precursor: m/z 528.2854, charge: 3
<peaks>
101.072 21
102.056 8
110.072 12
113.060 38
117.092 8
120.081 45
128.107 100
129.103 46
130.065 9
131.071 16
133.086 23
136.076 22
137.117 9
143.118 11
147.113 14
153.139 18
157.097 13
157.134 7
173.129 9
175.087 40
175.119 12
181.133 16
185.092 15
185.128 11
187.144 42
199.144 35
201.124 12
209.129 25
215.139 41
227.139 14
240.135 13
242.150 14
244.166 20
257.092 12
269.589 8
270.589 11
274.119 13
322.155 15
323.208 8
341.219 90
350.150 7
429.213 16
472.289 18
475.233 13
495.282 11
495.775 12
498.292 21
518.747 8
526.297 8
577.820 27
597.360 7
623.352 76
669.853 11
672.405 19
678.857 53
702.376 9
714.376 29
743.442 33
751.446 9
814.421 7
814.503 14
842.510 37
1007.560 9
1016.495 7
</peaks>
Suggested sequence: (ac)-LAWYQQKPGQPPK (confidence 0.99)
Explained intensity: 43%
Protein: Immunoglobulin kappa variable 4-1 (IGKV4-1, P06312)
Organism: Homo sapiens
Residues the ladder does not order: W3-Y4, G9-Q10
Fragment matches: Q immonium = 101.072; a1 = 128.107; y1-H2O = 129.103; Y immonium = 136.076; y1 = 147.113; a2 = 199.144; b2-H2O = 209.129; b2 = 227.139; y2 = 244.166; y3-H2O = 323.208; y3 = 341.219; y9-NH3²⁺ = 495.775; y5 = 526.297; y6 = 623.352; y11²⁺ = 678.857; y12²⁺ = 714.376; y7 = 751.446; y9 = 1007.560

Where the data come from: Sample species: Homo sapiens. Recorded for this sample: strain: SH-SY5Y; material: cells; genotype: tetracycline-inducible TrkA expression, induced; treatment: NGF, unstimulated control (SILAC mix); method: Q Exactive, triple SILAC labelling; extract: TrkA interactome pull-down; silac time points: 0, 5, 10 min. Peptides were fragmented with HCD.